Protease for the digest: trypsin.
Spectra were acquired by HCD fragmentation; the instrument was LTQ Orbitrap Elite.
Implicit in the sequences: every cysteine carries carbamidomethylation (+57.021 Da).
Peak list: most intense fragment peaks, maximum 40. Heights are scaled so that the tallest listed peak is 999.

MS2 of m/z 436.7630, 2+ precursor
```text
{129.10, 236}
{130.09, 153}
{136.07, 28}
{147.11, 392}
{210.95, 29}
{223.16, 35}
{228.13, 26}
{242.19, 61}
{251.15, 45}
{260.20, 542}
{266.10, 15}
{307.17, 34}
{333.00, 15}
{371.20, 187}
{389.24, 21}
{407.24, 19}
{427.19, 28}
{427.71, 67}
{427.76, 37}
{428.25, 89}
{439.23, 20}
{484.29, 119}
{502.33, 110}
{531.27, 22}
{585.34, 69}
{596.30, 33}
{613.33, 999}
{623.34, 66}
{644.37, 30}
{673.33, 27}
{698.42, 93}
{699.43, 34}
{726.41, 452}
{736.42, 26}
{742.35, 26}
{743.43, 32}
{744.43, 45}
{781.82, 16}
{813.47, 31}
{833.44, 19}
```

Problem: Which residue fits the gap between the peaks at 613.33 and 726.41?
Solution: The difference is 113.08, which corresponds to leucine or isoleucine (L/I), residue mass 113.08.

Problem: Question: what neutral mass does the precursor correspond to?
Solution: It comes to 871.511 Da, via (m/z − 1.00728) × 2.

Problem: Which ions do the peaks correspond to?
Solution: 147.11 y1 +K | 260.20 y2 +L | 389.24 y3 +E | 502.33 y4 +I | 371.20 b3 +RVD | 484.29 b4 +I | 613.33 b5 +E | 307.17 b5 2+ | 726.41 b6 +L | 129.10 y1-H2O | 130.09 y1-NH3 | 242.19 y2-H2O | 596.30 b5-NH3 | 585.34 a5 | 698.42 a6 | 427.76 precursor-H2O 2+ | 428.25 precursor-NH3 2+

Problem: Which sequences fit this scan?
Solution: RVDIELK (fairly high)

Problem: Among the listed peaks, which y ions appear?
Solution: y1, y2, y3 and y4.

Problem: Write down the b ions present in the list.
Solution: b3, b4, b5 and b6.